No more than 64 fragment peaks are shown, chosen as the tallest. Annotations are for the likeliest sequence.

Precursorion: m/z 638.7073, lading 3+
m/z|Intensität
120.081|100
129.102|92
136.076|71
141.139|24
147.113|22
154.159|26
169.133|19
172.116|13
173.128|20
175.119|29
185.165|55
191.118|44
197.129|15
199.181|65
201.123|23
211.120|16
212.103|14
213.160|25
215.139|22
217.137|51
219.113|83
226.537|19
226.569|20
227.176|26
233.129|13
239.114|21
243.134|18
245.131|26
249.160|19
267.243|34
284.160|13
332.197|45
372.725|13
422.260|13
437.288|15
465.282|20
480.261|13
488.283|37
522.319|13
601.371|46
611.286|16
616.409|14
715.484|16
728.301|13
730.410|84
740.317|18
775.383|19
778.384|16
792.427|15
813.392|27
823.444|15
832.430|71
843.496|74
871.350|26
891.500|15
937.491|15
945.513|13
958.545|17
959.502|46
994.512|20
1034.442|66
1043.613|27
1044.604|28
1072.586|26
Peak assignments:
175.119	y1
488.283	y4
601.371	y5
730.410	y6
843.496	y7
1043.613	y9
219.113	b2
958.545	b9
191.118	a2
120.081	imm. F
Leading candidate: FAKKPEAVSIIELALER - confident, 99%
PTMs: none | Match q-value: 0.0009 | Organism: Fervidobacterium pennivorans | Order taken from the database: F1-A2, K3-V8, A14-E16

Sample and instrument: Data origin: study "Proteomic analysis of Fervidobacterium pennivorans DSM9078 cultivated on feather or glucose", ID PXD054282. Taxon: Fervidobacterium pennivorans DSM 9078. The sample: strain: DSM 9078; genome: CP003260. Digestion: trypsin. The instrument was Orbitrap Exploris 480.